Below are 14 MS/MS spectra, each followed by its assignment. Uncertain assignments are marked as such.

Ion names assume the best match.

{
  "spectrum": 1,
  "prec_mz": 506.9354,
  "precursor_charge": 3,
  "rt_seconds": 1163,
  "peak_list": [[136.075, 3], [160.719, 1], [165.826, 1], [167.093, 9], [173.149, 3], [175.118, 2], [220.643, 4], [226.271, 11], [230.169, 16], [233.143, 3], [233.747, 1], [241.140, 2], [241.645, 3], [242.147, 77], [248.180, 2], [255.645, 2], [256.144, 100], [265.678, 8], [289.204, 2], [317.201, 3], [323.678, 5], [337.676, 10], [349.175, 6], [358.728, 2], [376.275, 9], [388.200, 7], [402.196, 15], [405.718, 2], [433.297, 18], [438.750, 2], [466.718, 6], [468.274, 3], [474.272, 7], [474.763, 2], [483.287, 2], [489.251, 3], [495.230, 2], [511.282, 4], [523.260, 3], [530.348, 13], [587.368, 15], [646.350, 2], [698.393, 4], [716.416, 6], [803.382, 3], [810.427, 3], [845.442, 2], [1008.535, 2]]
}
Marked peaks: 376.275: y1 | 433.297: y2 | 530.348: y3 | 265.678: y3++ | 587.368: y4 | 716.416: y5 | 317.201: b1 | 511.282: b2 | 256.144: b2++ | 337.676: b3++ | 803.382: b4 | 402.196: b4++ | 466.718: b5++ | 495.230: b6++ | 289.204: a1 | 483.287: a2 | 646.350: a3 | 136.075: imm(Y) | 230.169: tag ion
Assignment: (+229.16)-SH(+57.02)YEEGPGK(+229.16), probability 90%
Share of listed intensity explained: 57%
Backbone bonds with an ion: 8 of 8
Organism: Homo sapiens
Measured neutral mass: 1517.784 Da

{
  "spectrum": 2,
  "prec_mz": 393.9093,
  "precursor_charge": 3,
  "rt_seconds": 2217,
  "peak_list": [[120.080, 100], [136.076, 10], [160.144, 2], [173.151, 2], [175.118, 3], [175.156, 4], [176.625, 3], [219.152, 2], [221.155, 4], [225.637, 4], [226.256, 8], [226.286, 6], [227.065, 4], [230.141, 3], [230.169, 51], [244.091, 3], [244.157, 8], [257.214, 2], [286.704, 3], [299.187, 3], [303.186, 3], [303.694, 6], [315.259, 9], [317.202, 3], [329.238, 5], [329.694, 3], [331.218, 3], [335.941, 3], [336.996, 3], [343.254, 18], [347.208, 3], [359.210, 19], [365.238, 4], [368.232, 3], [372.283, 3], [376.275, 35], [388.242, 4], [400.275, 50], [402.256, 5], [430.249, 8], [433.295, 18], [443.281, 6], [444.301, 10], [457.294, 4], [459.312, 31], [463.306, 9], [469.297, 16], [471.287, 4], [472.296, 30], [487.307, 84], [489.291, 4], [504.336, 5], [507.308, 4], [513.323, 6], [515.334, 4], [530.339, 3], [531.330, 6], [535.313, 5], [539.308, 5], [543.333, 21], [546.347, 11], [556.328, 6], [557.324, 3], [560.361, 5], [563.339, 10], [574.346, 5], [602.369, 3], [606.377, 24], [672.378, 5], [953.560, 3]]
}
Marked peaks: 376.275: y1 | 459.312: y2 | 606.377: y3 | 303.694: y3++ | 347.208: y4++ | 343.254: b1 | 400.275: b2 | 487.307: b3 | 221.155: y2-H2O++ | 469.297: b3-H2O | 556.328: b4-H2O | 315.259: a1 | 372.283: a2 | 120.080: imm(F) | 230.169: tag ion
Assignment: (+229.16)-LGSSFT(-18.01)K(+229.16), probability 90%
Share of listed intensity explained: 58%
Backbone bonds with an ion: 6 of 6
Organism: Homo sapiens
Measured neutral mass: 1178.706 Da

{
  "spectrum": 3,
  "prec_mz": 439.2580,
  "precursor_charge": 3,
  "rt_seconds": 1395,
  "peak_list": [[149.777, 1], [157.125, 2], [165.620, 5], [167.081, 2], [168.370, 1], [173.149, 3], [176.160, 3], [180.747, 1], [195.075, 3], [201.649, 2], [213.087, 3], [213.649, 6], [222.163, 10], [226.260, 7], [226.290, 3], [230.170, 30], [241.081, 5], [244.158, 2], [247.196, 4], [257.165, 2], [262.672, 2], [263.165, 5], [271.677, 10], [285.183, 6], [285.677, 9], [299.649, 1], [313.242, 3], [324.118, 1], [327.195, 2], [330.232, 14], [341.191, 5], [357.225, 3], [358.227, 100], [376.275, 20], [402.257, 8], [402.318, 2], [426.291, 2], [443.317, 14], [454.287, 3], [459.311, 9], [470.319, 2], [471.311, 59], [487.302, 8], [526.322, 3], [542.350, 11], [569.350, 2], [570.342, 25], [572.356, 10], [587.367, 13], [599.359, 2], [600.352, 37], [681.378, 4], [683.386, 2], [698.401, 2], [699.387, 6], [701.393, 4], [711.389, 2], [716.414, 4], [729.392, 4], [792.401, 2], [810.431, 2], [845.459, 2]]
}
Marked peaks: 376.275: y1 | 459.311: y2 | 587.367: y3 | 716.414: y4 | 845.459: y5 | 358.227: b1 | 471.311: b2 | 600.352: b3 | 729.392: b4 | 570.342: y3-NH3 | 285.183: y3-H2O++ | 285.677: y3-NH3++ | 698.401: y4-H2O | 699.387: y4-NH3 | 454.287: b2-NH3 | 711.389: b4-H2O | 330.232: a1 | 443.317: a2 | 572.356: a3 | 230.170: tag ion
Assignment: (+229.16)-QIEEQT(-18.01)K(+229.16), probability 90%
Share of listed intensity explained: 71%
Backbone bonds with an ion: 6 of 6
Organism: Homo sapiens
Measured neutral mass: 1314.752 Da

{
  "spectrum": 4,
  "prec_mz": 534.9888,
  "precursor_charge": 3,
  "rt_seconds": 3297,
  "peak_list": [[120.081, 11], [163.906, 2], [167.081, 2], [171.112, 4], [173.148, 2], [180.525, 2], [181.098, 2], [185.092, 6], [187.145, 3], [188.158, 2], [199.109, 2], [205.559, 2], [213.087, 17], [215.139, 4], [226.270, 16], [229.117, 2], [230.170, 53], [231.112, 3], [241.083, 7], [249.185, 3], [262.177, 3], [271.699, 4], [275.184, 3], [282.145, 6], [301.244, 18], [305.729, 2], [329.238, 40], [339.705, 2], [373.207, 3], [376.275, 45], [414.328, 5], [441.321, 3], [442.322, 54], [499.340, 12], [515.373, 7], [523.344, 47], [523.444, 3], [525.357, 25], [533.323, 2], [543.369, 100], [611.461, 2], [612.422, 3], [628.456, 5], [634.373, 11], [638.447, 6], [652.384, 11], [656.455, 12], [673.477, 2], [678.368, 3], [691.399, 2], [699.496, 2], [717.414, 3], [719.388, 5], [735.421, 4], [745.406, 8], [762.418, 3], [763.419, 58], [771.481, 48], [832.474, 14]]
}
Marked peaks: 376.275: y1 | 523.344: y2 | 262.177: y2++ | 652.384: y3 | 735.421: y4 | 832.474: y5 | 329.238: b1 | 442.322: b2 | 543.369: b3 | 656.455: b4 | 771.481: b5 | 634.373: y3-H2O | 717.414: y4-H2O | 525.357: b3-H2O | 638.447: b4-H2O | 301.244: a1 | 414.328: a2 | 515.373: a3 | 628.456: a4 | 181.098: int. PT(-18.01) | 185.092: int. DP-CO | 187.145: int. LT-CO | 213.087: int. DP | 215.139: int. LT | 229.117: int. ID | 120.081: imm(F) | 230.170: tag ion
Assignment: (+229.16)-VLTIDPT(-18.01)EFK(+229.16), probability 90%
Share of listed intensity explained: 76%
Backbone bonds with an ion: 9 of 9
Organism: Homo sapiens
Measured neutral mass: 1601.945 Da

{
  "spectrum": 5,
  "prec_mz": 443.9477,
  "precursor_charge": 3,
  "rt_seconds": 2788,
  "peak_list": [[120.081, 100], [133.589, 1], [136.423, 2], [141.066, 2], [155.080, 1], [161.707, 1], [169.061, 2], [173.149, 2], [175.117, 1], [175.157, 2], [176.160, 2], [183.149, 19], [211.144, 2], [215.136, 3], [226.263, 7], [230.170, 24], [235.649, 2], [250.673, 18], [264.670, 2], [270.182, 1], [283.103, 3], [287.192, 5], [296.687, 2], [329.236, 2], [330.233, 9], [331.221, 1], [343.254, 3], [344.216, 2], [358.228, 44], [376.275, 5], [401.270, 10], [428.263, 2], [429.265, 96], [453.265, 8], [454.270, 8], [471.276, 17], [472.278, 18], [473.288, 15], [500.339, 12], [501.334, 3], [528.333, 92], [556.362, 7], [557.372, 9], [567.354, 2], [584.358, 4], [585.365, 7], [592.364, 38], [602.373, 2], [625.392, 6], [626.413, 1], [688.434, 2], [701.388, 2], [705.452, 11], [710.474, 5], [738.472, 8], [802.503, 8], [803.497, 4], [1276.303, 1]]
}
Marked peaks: 376.275: y1 | 592.364: y3 | 296.687: y3++ | 705.452: y4 | 802.503: y5 | 358.228: b1 | 429.265: b2 | 528.333: b3 | 625.392: b4 | 738.472: b5 | 428.263: y2-NH3 | 688.434: y4-NH3 | 330.233: a1 | 401.270: a2 | 500.339: a3 | 710.474: a5 | 183.149: int. PL-CO | 211.144: int. PL | 120.081: imm(F) | 230.170: tag ion
Assignment: (+229.16)-QAVPLFS(-18.01)K(+229.16), probability 90%
Share of listed intensity explained: 74%
Backbone bonds with an ion: 6 of 7
Organism: Homo sapiens
Measured neutral mass: 1328.821 Da

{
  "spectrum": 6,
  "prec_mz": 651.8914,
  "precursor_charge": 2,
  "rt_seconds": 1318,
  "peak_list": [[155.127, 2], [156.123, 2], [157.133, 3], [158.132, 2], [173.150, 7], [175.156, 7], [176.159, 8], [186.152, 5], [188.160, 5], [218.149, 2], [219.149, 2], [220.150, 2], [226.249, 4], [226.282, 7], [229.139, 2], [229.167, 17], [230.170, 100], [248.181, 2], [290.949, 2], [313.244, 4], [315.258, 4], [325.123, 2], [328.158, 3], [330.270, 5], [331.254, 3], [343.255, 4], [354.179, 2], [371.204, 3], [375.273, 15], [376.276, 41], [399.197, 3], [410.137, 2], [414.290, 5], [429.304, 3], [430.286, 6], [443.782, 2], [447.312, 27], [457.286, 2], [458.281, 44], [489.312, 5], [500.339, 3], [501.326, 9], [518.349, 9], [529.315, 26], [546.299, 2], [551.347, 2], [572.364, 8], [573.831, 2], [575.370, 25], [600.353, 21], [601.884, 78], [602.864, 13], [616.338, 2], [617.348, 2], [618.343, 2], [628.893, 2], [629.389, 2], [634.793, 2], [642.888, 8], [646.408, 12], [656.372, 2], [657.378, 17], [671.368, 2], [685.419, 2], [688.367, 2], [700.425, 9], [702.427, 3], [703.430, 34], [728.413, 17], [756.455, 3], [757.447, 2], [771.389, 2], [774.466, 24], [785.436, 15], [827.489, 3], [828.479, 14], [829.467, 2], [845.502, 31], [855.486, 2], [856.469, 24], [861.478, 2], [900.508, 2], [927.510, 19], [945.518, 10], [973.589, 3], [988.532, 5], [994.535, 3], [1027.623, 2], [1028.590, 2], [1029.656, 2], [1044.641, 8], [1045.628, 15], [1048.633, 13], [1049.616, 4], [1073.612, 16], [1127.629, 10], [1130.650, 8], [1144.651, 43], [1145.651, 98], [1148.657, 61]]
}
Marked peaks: 376.276: y1 | 447.312: y2 | 518.349: y3 | 575.370: y4 | 646.408: y5 | 703.430: y6 | 774.466: y7 | 845.502: y8 | 458.281: b1 | 529.315: b2 | 600.353: b3 | 657.378: b4 | 728.413: b5 | 785.436: b6 | 856.469: b7 | 927.510: b8 | 429.304: y2-H2O | 500.339: y3-H2O | 757.447: y7-NH3 | 828.479: y8-NH3 | 430.286: a1 | 501.326: a2 | 572.364: a3 | 642.888: p-H2O++ | 230.170: tag ion
Assignment: (+229.16)-K(+100.02)AAGAGAAK(+229.16), probability 90%
Share of listed intensity explained: 48%
Backbone bonds with an ion: 8 of 8
Organism: Homo sapiens
Measured neutral mass: 1301.768 Da

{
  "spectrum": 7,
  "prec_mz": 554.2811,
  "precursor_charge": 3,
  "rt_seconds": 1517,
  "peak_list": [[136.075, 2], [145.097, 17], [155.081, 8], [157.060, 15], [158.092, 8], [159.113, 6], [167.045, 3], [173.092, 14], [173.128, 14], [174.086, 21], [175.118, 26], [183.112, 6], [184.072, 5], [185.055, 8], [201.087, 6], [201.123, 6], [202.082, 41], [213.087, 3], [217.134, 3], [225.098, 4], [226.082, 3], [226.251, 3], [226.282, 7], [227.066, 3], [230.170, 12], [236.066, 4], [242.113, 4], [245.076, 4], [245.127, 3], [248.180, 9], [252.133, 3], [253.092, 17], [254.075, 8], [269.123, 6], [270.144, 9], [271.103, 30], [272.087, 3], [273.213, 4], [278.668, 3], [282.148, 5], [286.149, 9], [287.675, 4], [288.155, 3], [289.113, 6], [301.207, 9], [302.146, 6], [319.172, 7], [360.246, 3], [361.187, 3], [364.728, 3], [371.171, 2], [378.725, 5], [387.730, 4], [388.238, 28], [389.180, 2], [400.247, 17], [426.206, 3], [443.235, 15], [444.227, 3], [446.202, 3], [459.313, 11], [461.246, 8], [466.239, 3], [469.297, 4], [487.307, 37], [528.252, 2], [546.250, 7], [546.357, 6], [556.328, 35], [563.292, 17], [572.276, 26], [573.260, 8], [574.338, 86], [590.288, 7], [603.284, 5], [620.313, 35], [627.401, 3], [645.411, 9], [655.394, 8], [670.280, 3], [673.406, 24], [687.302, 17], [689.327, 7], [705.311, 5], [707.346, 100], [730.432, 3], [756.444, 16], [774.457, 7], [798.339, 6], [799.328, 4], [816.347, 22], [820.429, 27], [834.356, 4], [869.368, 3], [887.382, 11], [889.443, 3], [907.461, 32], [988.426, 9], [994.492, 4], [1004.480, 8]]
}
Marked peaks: no assignments
Assignment: not identified
Measured neutral mass: 1659.821 Da

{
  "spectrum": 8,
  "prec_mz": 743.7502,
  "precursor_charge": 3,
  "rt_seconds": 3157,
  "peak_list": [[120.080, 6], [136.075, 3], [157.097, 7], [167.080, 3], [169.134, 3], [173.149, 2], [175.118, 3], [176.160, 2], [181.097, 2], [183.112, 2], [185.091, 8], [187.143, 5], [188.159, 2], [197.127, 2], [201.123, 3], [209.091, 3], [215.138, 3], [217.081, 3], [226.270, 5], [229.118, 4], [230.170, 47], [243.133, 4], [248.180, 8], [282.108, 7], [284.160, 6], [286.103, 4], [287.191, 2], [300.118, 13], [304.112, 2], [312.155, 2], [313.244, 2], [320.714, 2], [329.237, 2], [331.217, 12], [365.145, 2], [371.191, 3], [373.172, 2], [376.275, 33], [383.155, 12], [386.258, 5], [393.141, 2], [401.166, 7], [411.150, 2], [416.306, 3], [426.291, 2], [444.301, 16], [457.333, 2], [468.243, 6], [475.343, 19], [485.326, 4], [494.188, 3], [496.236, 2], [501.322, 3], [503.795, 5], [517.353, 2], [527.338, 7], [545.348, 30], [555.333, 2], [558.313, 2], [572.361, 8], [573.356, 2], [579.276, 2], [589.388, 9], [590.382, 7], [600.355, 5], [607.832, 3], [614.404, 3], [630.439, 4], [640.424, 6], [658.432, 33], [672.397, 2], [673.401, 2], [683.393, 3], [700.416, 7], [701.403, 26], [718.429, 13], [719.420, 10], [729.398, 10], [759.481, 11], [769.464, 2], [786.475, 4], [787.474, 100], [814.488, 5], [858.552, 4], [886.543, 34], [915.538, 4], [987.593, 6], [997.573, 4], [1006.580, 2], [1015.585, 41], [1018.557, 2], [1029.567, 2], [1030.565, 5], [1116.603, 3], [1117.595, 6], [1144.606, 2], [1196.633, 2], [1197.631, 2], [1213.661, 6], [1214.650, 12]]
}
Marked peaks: no assignments
Assignment: unidentified
Measured neutral mass: 2228.229 Da

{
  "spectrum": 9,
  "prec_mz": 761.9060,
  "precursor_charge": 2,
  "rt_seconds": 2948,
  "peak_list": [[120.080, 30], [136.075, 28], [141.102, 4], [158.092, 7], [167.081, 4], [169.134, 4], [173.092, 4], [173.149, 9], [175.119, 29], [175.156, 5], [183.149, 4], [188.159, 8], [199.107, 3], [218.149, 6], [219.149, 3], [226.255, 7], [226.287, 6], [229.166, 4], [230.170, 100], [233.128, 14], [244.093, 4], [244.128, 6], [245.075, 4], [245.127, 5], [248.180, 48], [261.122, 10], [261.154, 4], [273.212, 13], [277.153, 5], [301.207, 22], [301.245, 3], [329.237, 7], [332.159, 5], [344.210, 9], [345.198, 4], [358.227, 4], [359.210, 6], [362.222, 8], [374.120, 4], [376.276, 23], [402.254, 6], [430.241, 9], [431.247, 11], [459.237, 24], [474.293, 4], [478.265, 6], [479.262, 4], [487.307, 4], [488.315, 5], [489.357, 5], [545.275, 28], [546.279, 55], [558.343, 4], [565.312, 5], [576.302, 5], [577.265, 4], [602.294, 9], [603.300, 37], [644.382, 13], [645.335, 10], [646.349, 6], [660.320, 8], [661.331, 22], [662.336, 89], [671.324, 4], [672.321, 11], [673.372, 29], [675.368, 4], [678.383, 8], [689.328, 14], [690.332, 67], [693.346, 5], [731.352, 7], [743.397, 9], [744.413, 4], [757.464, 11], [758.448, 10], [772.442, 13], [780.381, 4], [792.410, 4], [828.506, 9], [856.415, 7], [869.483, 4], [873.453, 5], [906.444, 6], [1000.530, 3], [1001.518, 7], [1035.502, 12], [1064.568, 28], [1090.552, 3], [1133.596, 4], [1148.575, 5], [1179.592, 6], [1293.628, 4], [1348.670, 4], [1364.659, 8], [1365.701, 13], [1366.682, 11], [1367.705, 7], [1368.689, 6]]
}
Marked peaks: 175.119: y1 | 488.315: y4 | 1064.568: y9 | 1179.592: y10 | 344.210: b1 | 459.237: b2 | 546.279: b3 | 693.346: b4 | 792.410: b5 | 906.444: b6 | 1035.502: b7 | 1148.575: b8 | 1348.670: b10 | 158.092: y1-NH3 | 245.127: y2-NH3 | 431.247: a2 | 120.080: imm(F) | 230.170: tag ion
Assignment: (+229.16)-NN(+0.98)SFVNEIISR, probability 98%
Share of listed intensity explained: 29%
Backbone bonds with an ion: 9 of 10
Organism: Homo sapiens
Measured neutral mass: 1521.797 Da

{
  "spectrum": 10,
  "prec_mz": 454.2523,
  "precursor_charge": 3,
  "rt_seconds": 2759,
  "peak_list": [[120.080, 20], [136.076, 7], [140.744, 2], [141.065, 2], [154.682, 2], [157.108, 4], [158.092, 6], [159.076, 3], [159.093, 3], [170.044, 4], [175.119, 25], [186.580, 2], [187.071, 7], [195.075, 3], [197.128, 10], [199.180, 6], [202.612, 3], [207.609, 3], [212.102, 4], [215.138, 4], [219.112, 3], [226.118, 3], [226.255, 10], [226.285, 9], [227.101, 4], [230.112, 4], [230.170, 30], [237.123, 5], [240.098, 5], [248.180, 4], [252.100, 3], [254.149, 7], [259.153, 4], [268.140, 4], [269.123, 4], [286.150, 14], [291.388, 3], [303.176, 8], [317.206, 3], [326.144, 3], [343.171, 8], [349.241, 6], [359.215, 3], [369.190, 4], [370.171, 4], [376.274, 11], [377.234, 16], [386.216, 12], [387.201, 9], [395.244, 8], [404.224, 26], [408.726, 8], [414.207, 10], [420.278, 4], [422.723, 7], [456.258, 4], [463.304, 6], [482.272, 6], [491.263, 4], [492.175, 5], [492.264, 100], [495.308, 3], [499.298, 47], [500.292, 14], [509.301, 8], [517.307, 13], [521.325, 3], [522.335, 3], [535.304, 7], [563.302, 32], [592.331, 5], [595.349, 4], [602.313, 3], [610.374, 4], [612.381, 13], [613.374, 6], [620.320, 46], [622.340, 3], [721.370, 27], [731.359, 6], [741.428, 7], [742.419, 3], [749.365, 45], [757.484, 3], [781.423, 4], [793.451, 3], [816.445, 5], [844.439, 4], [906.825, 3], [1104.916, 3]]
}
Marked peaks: 175.119: y1 | 303.176: y2 | 386.216: y3 | 499.298: y4 | 612.381: y5 | 741.428: y6 | 377.234: b1 | 492.264: b2 | 563.302: b3 | 620.320: b4 | 749.365: b5 | 157.108: y1-H2O | 158.092: y1-NH3 | 286.150: y2-NH3 | 369.190: y3-NH3 | 482.272: y4-NH3 | 595.349: y5-NH3 | 781.423: y7-NH3 | 602.313: b4-H2O | 731.359: b5-H2O | 844.439: b6-H2O | 349.241: a1 | 535.304: a3 | 592.331: a4 | 721.370: a5 | 159.076: int. DA-CO | 187.071: int. DA | 197.128: int. IT(-18.01) | 212.102: int. T(-18.01)Q | 120.080: imm(F) | 230.170: tag ion
Assignment: (+229.16)-FDAGELIT(-18.01)QR, probability 80%
Measured neutral mass: 1359.735 Da

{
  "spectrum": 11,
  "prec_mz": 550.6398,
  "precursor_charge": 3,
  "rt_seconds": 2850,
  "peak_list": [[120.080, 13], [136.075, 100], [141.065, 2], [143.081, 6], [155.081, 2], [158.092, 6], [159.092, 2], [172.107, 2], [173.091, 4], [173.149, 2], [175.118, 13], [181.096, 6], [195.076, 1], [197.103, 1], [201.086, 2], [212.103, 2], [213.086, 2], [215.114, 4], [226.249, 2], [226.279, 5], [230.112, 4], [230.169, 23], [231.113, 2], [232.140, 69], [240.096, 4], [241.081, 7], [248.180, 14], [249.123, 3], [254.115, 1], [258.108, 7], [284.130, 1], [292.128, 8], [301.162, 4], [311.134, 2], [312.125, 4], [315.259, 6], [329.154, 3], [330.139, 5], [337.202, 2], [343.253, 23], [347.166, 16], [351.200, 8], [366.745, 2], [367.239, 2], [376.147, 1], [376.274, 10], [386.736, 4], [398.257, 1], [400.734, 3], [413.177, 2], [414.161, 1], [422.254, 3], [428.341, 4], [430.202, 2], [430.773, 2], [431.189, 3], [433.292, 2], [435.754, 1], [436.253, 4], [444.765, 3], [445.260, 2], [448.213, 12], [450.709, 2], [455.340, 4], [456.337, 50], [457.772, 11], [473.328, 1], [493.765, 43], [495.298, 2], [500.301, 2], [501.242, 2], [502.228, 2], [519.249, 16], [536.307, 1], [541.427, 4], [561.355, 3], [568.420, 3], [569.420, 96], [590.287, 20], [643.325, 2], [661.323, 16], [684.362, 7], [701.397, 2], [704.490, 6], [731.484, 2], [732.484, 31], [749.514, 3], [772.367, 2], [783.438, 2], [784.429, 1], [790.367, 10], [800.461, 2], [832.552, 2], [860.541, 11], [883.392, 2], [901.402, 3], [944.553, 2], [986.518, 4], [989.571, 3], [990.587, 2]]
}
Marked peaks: 175.118: y1 | 232.140: y2 | 347.166: y3 | 448.213: y4 | 519.249: y5 | 590.287: y6 | 661.323: y7 | 790.367: y8 | 343.253: b1 | 456.337: b2 | 569.420: b3 | 732.484: b4 | 860.541: b5 | 158.092: y1-NH3 | 215.114: y2-NH3 | 329.154: y3-H2O | 330.139: y3-NH3 | 430.202: y4-H2O | 431.189: y4-NH3 | 501.242: y5-H2O | 502.228: y5-NH3 | 901.402: y9-NH3 | 450.709: y9-H2O++ | 315.259: a1 | 428.341: a2 | 541.427: a3 | 704.490: a4 | 832.552: a5 | 143.081: int. AA | 155.081: int. AT-H2O | 173.091: int. AT | 201.086: int. EA | 230.112: int. QE-CO | 240.096: int. QE-H2O | 258.108: int. QE | 292.128: int. YQ | 136.075: imm(Y) | 230.169: tag ion
Assignment: (+229.16)-LILYQEAAATN(+0.98)GR, probability 99%
Share of listed intensity explained: 72%
Backbone bonds with an ion: 12 of 12
Organism: Homo sapiens
Measured neutral mass: 1648.898 Da

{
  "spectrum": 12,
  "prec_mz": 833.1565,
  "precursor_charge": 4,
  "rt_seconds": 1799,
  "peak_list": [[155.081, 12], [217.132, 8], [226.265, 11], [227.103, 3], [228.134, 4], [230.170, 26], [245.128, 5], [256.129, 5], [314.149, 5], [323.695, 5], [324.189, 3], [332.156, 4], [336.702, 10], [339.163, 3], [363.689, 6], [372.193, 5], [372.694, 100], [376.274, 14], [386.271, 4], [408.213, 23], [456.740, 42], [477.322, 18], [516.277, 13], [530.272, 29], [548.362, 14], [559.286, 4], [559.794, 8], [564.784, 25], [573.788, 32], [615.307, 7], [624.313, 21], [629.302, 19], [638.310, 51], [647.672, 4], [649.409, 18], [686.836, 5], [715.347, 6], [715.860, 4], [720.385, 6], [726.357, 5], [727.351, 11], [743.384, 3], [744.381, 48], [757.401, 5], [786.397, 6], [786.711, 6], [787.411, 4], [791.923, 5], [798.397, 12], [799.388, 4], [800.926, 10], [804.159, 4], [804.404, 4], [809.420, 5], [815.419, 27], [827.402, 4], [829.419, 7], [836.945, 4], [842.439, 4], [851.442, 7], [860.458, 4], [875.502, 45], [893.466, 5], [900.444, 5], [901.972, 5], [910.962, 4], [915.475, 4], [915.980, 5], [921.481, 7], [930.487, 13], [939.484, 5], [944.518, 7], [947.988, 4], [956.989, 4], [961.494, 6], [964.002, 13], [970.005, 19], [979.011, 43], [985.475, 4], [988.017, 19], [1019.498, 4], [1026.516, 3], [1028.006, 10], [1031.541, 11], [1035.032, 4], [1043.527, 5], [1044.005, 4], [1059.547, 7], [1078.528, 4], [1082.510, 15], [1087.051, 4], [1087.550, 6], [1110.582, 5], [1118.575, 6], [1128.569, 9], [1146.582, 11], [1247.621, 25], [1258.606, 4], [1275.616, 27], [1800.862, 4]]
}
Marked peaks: 376.274: y1 | 477.322: y2 | 548.362: y3 | 649.409: y4 | 875.502: y6 | 900.444: y14++ | 1028.006: y17++ | 386.271: b1 | 744.381: b5 | 372.694: b5++ | 815.419: b6 | 408.213: b6++ | 456.740: b7++ | 1059.547: b8 | 530.272: b8++ | 1146.582: b9 | 573.788: b9++ | 1275.616: b10 | 638.310: b10++ | 686.836: b11++ | 715.347: b12++ | 944.518: y7-H3PO4 | 516.277: y8-H3PO4++ | 757.401: y12-H3PO4++ | 800.926: y13-H3PO4++ | 851.442: y14-H3PO4++ | 901.972: y15-H3PO4++ | 930.487: y16-H3PO4++ | 979.011: y17-H3PO4++ | 1019.498: y17-NH3++ | 1087.051: y19-H3PO4++ | 727.351: b5-NH3 | 363.689: b5-H2O++ | 798.397: b6-NH3 | 1128.569: b9-H2O | 564.784: b9-H2O++ | 629.302: b10-H2O++ | 1044.005: b18-NH3++ | 1031.541: a8 | 1118.575: a9 | 1247.621: a10 | 155.081: int. PG | 217.132: int. PF-CO | 227.103: int. EP | 245.128: int. PF | 256.129: int. PGT | 230.170: tag ion | 1087.550: y19-H3PO4++ isotope
Assignment: (+229.16)-RGEGDAPFSEPGTTSTQRPSS(+79.97)PETATK(+229.16), probability 85%; (+229.16)-RGEGDAPFSEPGTTSTQRPS(+79.97)SPETATK(+229.16), probability 5%
The fragments leave the site open.
Share of listed intensity explained: 73%
Backbone bonds with an ion: 15 of 26
Organism: Homo sapiens
Measured neutral mass: 3328.597 Da

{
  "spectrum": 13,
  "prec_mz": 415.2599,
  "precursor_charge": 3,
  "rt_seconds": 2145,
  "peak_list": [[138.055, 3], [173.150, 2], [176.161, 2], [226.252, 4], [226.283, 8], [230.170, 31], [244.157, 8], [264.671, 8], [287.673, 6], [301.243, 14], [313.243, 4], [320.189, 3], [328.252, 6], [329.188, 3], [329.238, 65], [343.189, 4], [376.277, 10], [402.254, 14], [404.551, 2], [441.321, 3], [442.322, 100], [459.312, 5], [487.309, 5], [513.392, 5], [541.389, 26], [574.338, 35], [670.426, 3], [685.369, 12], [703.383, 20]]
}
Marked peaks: 376.277: y1 | 459.312: y2 | 574.338: y3 | 287.673: y3++ | 703.383: y4 | 329.238: b1 | 442.322: b2 | 541.389: b3 | 670.426: b4 | 685.369: y4-H2O | 343.189: y4-H2O++ | 301.243: a1 | 513.392: a3 | 230.170: tag ion
Assignment: (+229.16)-VLVEDT(-18.01)K(+229.16), probability 80%; (+229.16)-VLVED(-18.01)TK(+229.16), probability 10%
The fragments leave the site open.
Organism: Homo sapiens
Measured neutral mass: 1242.758 Da

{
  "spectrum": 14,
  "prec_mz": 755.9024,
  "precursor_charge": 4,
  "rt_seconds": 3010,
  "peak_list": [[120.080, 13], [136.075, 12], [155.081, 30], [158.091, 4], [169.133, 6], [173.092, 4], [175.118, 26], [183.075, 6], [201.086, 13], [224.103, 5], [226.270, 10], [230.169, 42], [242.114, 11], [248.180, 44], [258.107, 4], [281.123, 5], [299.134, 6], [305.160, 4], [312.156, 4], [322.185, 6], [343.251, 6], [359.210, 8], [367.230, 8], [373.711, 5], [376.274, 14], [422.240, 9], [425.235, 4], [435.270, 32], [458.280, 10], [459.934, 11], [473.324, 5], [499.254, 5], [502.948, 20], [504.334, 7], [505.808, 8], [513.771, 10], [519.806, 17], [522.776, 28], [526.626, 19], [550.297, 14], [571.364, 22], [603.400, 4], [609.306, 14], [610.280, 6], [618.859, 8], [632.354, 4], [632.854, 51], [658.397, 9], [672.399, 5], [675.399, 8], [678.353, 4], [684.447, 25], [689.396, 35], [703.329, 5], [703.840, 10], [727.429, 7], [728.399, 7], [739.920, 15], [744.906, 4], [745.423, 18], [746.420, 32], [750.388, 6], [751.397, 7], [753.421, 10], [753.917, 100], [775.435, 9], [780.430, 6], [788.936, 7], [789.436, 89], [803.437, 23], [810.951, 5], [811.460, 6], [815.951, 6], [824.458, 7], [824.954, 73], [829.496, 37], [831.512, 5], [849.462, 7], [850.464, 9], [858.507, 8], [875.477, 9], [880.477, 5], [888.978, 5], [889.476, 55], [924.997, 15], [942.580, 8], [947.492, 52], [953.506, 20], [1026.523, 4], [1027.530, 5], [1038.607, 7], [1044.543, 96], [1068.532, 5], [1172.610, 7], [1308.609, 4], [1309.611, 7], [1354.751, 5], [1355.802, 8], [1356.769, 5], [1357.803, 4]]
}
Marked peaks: 175.118: y1 | 322.185: y2 | 435.270: y3 | 550.297: y4 | 746.420: y6 | 373.711: y6++ | 803.437: y7 | 947.492: y9 | 1044.543: y10 | 522.776: y10++ | 1172.610: y12 | 158.091: y1-NH3 | 305.160: y2-NH3 | 513.771: y10-H2O++ | 224.103: int. PGS-H2O | 242.114: int. PGS | 258.107: int. EAG | 299.134: int. PGSG | 312.156: int. PVD | 425.235: int. PVDL | 120.080: imm(F) | 230.169: tag ion
Assignment: (+229.16)-ARHQNSLPELEAAEAGAPGSGPVDLFR selected as M+2, probability 80%; (+229.16)-ARHQN(+0.98)SLPELEAAEAGAPGSGPVDLFR selected as M+1, probability 5%
The 1 Da shift has two readings: isotope or deamidation.
Organism: Homo sapiens
Measured neutral mass: 3019.580 Da (M+2 peak)

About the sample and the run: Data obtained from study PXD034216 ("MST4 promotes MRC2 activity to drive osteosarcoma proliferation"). Taxon: Homo sapiens. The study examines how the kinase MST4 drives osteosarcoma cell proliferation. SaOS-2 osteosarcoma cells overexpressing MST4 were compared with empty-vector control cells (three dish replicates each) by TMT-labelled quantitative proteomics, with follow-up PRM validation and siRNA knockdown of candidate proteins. Recorded for this sample: strain: SaOS-2; material: osteosarcoma cells; tmt mix: MST4 overexpression and empty vector control, three replicates each. The enzyme used for digestion was trypsin. Instrument: Orbitrap Fusion (fragmentation by HCD).